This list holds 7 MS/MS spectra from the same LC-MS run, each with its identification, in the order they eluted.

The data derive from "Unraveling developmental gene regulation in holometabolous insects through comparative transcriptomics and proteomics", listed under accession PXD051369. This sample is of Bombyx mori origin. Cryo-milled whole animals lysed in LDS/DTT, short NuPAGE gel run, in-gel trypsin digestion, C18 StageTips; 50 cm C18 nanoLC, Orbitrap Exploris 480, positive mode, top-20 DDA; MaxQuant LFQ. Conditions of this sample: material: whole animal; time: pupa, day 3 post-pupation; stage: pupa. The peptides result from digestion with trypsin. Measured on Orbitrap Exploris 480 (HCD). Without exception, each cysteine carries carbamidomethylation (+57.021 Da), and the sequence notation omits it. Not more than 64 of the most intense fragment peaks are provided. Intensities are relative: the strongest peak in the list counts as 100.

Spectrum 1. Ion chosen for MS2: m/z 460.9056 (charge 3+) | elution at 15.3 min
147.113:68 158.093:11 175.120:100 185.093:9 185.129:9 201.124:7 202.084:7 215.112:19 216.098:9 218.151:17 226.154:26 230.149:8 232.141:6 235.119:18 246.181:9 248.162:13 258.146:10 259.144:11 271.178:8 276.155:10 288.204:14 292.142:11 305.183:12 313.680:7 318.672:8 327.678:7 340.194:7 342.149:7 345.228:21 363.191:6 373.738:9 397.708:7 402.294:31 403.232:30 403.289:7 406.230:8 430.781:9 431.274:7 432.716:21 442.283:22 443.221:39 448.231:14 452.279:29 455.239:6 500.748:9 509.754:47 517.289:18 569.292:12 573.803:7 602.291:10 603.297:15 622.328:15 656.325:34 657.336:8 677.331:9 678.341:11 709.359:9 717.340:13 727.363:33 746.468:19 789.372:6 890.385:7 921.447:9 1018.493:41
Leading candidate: HPKPGHASYTGTK
Estimated confidence: secure
Close rivals: none close
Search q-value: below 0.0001
Species: Bombyx mori
Precursor neutral mass: 1379.695 Da
Order not shown by the fragments: none
Identified fragments: 147.113 -> y1 | 248.162 -> y2 | 305.183 -> y3 | 406.230 -> y4 | 569.292 -> y5 | 656.325 -> y6 | 727.363 -> y7 | 432.716 -> y8(2+) | 921.447 -> y9 | 1018.493 -> y10 | 509.754 -> y10(2+) | 573.803 -> y11(2+) | 622.328 -> y12(2+) | 235.119 -> b2 | 517.289 -> b5 | 259.144 -> b5(2+) | 327.678 -> b6(2+) | 363.191 -> b7(2+) | 230.149 -> y2-H2O | 709.359 -> y7-H2O | 500.748 -> y10-H2O(2+) | 318.672 -> b6-H2O(2+) | 397.708 -> b8-H2O(2+) | 455.239 -> parent-NH3(3+) | 226.154 -> internal-PK | 292.142 -> internal-PGH

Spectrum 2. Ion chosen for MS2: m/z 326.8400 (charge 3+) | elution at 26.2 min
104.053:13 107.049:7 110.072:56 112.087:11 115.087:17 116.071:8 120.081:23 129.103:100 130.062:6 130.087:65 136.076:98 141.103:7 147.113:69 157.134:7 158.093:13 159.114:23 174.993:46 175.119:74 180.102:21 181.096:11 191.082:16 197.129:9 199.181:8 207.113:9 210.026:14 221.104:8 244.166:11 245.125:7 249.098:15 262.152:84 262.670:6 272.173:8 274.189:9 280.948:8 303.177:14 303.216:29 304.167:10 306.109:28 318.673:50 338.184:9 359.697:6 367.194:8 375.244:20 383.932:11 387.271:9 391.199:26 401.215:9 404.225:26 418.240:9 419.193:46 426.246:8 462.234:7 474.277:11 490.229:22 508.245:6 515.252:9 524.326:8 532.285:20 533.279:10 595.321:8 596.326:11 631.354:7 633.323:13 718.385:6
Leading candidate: LM(ox)SVNDKR
Estimated confidence: probable
Close rivals: none close
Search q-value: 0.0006
Precursor neutral mass: 977.498 Da
Order not shown by the fragments: L1-M2
Identified fragments: 175.119 -> y1 | 303.216 -> y2 | 418.240 -> y3 | 532.285 -> y4 | 631.354 -> y5 | 718.385 -> y6 | 359.697 -> y6(2+) | 158.093 -> y1-NH3 | 401.215 -> y3-NH3 | 197.129 -> b2-CH4SO | 104.053 -> Imm-M | 112.087 -> Imm-R-NH3

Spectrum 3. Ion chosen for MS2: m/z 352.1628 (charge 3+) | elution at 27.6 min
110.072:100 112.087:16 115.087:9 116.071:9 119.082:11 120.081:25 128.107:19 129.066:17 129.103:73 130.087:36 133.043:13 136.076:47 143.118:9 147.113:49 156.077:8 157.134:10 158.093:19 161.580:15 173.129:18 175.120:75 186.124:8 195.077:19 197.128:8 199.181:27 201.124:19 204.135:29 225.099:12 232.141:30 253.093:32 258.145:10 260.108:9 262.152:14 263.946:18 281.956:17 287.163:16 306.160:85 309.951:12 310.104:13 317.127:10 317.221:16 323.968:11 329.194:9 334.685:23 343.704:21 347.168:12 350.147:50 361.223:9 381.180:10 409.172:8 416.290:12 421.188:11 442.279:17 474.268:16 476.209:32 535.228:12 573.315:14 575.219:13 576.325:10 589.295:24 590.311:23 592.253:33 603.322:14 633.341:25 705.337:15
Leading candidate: PDHLGNDMR
Estimated confidence: secure
Close rivals: none close
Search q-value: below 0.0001
Species: Bombyx mori
Precursor neutral mass: 1053.467 Da
Order not shown by the fragments: P1-H3
Identified fragments: 175.120 -> y1 | 306.160 -> y2 | 421.188 -> y3 | 535.228 -> y4 | 592.253 -> y5 | 705.337 -> y6 | 350.147 -> b3 | 158.093 -> y1-NH3 | 195.077 -> b2-H2O | 110.072 -> Imm-H | 112.087 -> Imm-R-NH3

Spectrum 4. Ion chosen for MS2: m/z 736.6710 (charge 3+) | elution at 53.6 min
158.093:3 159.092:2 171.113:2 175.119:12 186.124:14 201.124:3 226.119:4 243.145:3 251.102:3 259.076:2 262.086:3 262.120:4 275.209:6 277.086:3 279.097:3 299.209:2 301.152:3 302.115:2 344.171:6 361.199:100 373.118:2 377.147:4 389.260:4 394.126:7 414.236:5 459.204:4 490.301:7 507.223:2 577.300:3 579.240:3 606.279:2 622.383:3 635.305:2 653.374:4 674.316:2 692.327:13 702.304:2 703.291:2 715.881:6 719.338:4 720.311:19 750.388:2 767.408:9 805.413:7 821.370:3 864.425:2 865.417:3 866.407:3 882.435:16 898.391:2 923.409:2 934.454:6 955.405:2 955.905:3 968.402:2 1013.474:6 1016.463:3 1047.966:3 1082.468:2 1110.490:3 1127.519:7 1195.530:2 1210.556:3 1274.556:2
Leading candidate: IGKDYDIEM(ox)NMDNYTNKK
Estimated confidence: secure
Close rivals: none close
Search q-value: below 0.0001
Precursor neutral mass: 2206.991 Da
Order not shown by the fragments: N13-Y14, T15-N16
Identified fragments: 275.209 -> y2 | 490.301 -> y4 | 767.408 -> y6 | 882.435 -> y7 | 1013.474 -> y8 | 1127.519 -> y9 | 1274.556 -> y10 | 702.304 -> y11(2+) | 955.405 -> y15(2+) | 1047.966 -> y17(2+) | 171.113 -> b2 | 299.209 -> b3 | 414.236 -> b4 | 577.300 -> b5 | 692.327 -> b6 | 805.413 -> b7 | 934.454 -> b8 | 1195.530 -> b10 | 864.425 -> y7-H2O | 865.417 -> y7-NH3 | 1110.490 -> y9-NH3 | 1210.556 -> y10-CH4SO | 923.409 -> y15-CH4SO(2+) | 674.316 -> b6-H2O | 301.152 -> internal-GKD | 394.126 -> internal-DYD | 955.905 -> y15(2+) iso1

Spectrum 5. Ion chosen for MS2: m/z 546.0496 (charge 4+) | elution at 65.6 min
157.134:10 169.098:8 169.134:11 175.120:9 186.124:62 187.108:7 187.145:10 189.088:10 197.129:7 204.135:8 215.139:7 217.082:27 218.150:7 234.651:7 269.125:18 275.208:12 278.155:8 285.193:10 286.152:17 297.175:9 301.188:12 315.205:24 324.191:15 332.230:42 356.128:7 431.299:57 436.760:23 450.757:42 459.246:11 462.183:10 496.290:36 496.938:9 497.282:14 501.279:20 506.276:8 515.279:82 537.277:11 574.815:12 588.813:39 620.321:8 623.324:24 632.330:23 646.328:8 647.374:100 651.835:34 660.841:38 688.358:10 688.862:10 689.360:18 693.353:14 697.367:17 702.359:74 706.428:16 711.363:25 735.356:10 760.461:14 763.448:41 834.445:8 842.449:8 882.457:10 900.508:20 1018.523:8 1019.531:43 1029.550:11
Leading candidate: ERPLPLGHEFSGTITDVGKK
Estimated confidence: secure
Close rivals: none close
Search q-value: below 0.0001
Species: Bombyx mori
Precursor neutral mass: 2180.169 Da
Order not shown by the fragments: E1-R2, P3-L4, T15-D16
Identified fragments: 275.208 -> y2 | 332.230 -> y3 | 431.299 -> y4 | 647.374 -> y6 | 324.191 -> y6(2+) | 760.461 -> y7 | 286.152 -> b2 | 496.290 -> b4 | 297.175 -> b5(2+) | 706.428 -> b6 | 763.448 -> b7 | 900.508 -> b8 | 450.757 -> b8(2+) | 1029.550 -> b9 | 515.279 -> b9(2+) | 588.813 -> b10(2+) | 632.330 -> b11(2+) | 660.841 -> b12(2+) | 711.363 -> b13(2+) | 315.205 -> y3-NH3 | 834.445 -> y16-H2O(2+) | 269.125 -> b2-NH3 | 506.276 -> b9-H2O(2+) | 623.324 -> b11-H2O(2+) | 651.835 -> b12-H2O(2+) | 702.359 -> b13-H2O(2+) | 186.124 -> internal-GK | 187.145 -> internal-TI-CO | 189.088 -> internal-TD-CO | 197.129 -> internal-TI-H2O | 215.139 -> internal-TI | 217.082 -> internal-TD | 285.193 -> internal-VGK

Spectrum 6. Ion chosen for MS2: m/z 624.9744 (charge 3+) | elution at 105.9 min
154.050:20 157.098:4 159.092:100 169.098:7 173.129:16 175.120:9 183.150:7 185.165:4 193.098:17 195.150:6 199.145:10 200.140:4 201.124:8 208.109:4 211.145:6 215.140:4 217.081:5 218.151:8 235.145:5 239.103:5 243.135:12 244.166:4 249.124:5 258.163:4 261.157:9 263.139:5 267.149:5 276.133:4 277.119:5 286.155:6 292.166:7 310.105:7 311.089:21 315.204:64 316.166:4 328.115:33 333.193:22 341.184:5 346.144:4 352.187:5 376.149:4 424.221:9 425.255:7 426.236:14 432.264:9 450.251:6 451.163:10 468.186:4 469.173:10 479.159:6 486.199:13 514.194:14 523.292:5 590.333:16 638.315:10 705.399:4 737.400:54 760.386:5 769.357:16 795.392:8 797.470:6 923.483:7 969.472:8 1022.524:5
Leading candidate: GVFETVDGVSIMDVYNK
Estimated confidence: probable
Close rivals: none close
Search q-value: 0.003
Species: Bombyx mori
Precursor neutral mass: 1871.901 Da
Order not shown by the fragments: G1-V2, F3-V9, S10-I11, N16-K17
Identified fragments: 261.157 -> y2 | 424.221 -> y3 | 523.292 -> y4 | 638.315 -> y5 | 769.357 -> y6 | 969.472 -> y8 | 157.098 -> b2 | 286.155 -> b3-H2O

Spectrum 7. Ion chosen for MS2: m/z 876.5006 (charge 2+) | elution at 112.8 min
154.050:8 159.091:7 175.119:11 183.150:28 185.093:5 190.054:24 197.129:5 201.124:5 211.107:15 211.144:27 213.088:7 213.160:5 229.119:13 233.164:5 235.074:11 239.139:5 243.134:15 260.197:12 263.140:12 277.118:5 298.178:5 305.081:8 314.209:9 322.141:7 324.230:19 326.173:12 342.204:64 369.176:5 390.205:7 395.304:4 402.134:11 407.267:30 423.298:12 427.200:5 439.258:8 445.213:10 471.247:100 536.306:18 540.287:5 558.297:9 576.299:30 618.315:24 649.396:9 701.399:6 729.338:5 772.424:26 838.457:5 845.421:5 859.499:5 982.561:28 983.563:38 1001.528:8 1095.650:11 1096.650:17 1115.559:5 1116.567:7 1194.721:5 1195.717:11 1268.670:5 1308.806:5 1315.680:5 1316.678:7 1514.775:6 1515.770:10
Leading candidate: SM(ox)PLLVLPIPVPASSSK
Estimated confidence: probable
Close rivals: none close
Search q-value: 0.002
Precursor neutral mass: 1750.987 Da
Order not shown by the fragments: S1-M2, P3-L4, P8-I9, P10-V11, P12-K17
Identified fragments: 576.299 -> y6 | 772.424 -> y8 | 982.561 -> y10 | 1095.650 -> y11 | 1194.721 -> y12 | 235.074 -> b2 | 445.213 -> b4 | 558.297 -> b5 | 390.205 -> y4-H2O | 427.200 -> b4-H2O | 540.287 -> b5-H2O